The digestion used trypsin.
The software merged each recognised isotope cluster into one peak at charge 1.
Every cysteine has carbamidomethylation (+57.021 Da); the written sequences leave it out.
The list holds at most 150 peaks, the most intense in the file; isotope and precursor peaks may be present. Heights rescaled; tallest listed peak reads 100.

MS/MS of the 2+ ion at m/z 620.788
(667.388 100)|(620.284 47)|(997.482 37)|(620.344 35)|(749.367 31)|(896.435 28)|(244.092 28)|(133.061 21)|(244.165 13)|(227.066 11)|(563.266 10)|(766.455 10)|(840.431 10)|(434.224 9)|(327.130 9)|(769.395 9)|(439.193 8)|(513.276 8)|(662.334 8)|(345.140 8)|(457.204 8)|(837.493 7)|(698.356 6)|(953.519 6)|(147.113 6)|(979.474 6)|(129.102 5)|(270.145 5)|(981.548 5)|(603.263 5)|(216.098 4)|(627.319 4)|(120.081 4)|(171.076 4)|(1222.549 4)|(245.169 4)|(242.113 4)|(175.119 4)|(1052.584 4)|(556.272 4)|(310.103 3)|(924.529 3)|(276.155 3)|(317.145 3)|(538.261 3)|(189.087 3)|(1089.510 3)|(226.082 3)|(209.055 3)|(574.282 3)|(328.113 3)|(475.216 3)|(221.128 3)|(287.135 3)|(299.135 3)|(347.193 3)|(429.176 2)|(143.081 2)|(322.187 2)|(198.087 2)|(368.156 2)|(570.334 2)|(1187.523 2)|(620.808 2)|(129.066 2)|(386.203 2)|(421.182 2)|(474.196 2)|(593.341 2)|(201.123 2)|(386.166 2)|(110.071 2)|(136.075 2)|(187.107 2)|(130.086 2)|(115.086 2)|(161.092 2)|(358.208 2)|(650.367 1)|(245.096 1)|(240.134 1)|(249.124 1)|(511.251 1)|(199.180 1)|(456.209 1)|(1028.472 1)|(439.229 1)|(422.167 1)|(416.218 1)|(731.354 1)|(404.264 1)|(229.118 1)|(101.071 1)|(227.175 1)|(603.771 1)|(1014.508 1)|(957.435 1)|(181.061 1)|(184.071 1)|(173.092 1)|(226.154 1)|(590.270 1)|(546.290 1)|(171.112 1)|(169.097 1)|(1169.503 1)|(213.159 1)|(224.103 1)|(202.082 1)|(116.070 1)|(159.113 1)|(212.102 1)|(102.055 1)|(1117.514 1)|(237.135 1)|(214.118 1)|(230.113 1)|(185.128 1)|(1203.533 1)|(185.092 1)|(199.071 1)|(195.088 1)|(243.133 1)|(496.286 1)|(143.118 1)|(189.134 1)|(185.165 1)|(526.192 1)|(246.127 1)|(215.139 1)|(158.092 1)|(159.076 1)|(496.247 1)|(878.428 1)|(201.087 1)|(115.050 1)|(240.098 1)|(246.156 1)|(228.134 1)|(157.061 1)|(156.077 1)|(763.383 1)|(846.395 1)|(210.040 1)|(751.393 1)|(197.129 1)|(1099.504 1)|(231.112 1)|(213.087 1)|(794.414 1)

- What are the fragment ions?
  147.11 y1 +K | 276.16 y2 +E | 347.19 y3 +A | 434.22 y4 +S | 563.27 y5 +E | 662.33 y6 +V | 749.37 y7 +S | 896.44 y8 +F | 997.48 y9 +T | 244.09 b2 +DQ | 345.14 b3 +T | 129.10 y1-H2O | 130.09 y1-NH3 | 416.22 y4-H2O | 731.35 y7-H2O | 878.43 y8-H2O | 979.47 y9-H2O | 226.08 b2-H2O | 227.07 b2-NH3 | 327.13 b3-H2O | 328.11 b3-NH3 | 474.20 b4-H2O | 216.10 a2 | 317.15 a3 | 101.07 immonium Q | 102.06 immonium E | 120.08 immonium F | 245.10 b2 isotope

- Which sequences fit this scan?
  {"DQTFSVESAEK": "99%"}

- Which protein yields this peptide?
  Uncharacterized protein LOC104214449 isoform X1 (LOC104214449, A0A1U7VBQ2, Nicotiana sylvestris), residues 800 to 810; number of other genes with the same peptide: 2.

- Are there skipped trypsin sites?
  Missed sites: 0.

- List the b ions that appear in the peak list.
  b2 and b3.

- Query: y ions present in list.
  y1, y2, y3, y4, y5, y6, y7, y8 and y9.